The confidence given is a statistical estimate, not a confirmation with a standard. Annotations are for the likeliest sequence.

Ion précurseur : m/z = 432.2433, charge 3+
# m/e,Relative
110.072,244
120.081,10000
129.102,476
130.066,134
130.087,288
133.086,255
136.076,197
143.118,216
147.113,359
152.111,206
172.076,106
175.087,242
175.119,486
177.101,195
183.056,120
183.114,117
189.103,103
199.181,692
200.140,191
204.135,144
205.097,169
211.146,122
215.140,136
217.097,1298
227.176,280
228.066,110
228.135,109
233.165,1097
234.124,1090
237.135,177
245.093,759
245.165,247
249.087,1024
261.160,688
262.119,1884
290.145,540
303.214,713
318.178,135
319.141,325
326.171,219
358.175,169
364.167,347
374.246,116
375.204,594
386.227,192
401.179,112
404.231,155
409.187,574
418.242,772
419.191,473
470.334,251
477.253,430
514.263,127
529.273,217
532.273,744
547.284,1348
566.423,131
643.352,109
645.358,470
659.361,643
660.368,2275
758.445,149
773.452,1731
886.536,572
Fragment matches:
ion	m/z
y1	147.113
y2	303.214
y2^2	152.111
y3	418.242
y4	547.284
y5	660.368
y6	773.452
y7	886.536
b2	262.119
b3	409.187
y1-H2O	129.102
y1-NH3	130.087
y4-H2O	529.273
b2-NH3	245.093
a2	234.124
internal LI-CO	199.181
internal LI	227.176
internal FL-CO	233.165
internal FL	261.160
internal FLI	374.246
internal NFL	375.204
internal EDR	401.179
internal LEDR	514.263
imm F	120.081
Possible sequences:
* FNFLILEDRK	50%
* FNFLLLEDRK	50%
Leucine and isoleucine cannot be told apart here.
Measured neutral mass: 1293.708 Da

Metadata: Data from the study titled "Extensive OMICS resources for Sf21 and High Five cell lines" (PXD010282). The study covers Spodoptera frugiperda and Trichoplusia ni. Experimental condition: strain: Sf21; material: cells; extract: tryptic peptides, high pH reversed-phase prefractionated; method: MaxQuant Andromeda peak list, HCD FTMS. Digest: trypsin. The software merged each recognised isotope cluster into one peak at charge 1.